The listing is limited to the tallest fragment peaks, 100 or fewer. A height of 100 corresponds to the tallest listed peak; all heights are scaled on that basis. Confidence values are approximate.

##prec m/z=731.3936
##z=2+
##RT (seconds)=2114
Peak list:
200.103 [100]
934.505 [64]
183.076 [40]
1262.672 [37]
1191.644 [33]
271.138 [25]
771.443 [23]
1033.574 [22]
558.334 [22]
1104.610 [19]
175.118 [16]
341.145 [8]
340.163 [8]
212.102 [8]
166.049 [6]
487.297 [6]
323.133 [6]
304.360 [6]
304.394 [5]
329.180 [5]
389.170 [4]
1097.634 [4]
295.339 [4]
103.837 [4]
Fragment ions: 200.103: b2, 934.505: y8, 183.076: b2-NH3, 1262.672: y12, 1191.644: y11, 271.138: b3, 771.443: y7, 1033.574: y9, 558.334: y5, 1104.610: y10, 175.118: y1, 341.145: b4-NH3, 340.163: b4-H2O, 487.297: y4, 329.180: int. ASAV
Assignment: AQASAVYNVAQLAR
Estimated probability: 99%
Other contenders: none close
Modified residues: none
Calculated mass: 1460.7736 Da
Bonds covered: 9 of 13
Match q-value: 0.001
From protein: CBS domain-containing protein (PCOR1329_LOCUS65807, A0ABN9WBI3)
Residues: 161-174

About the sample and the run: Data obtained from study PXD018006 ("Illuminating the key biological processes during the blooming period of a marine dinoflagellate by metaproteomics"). The specimen is from Prorocentrum donghaiense. Metaproteomic comparison of field-collected cells of the bloom-forming marine dinoflagellate Prorocentrum donghaiense at non-bloom, mid-bloom and late-bloom stages, asking how high biomass growth is sustained under low CO2 and inorganic nutrients. The deposited runs appear to be high-pH fractions of peptide samples. Sample conditions: material: cells (field phytoplankton); setting: coastal sea, dinoflagellate bloom area; extract: tryptic peptides, high-pH reversed-phase fraction. Protease for the digest: trypsin. Fragmentation was carried out by HCD, with Q Exactive HF as the instrument.